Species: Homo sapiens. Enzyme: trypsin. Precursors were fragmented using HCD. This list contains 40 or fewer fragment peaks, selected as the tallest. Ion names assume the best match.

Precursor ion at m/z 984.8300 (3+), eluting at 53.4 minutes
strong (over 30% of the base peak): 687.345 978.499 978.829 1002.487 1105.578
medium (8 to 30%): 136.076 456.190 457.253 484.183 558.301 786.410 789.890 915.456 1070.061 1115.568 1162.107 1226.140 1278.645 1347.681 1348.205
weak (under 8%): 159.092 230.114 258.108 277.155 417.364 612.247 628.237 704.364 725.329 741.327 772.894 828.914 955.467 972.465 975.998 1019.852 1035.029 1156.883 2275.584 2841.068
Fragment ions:
136.076  imm. Y
159.092  imm. W
230.114  a2
258.108  b2
277.155  internal LY
457.253  y4
484.183  b4-NH3
558.301  y5
612.247  b5-NH3
687.345  y6
725.329  b6-NH3
786.410  y7
828.914  b15-NH3²⁺
915.456  y8
978.499  prec-H2O³⁺
978.829  prec-NH3³⁺
1002.487  y9
1070.061  y19²⁺
1105.578  y20²⁺
1115.568  y10
1162.107  y21²⁺
1226.140  y22²⁺
1278.645  y11
1347.681  y24²⁺
Suggested sequence: QEGWQLAASRFQGTLYLSEVETPNAR via the M+1 peak 90%
Elemental formula: C130H199N37O42; Calculated monoisotopic mass: 2950.4573 Da; Observed mass: 2951.468 Da (M+1 peak); Order not shown by the fragments: Q1-E2, G3-W4, A8-L15, P23-R26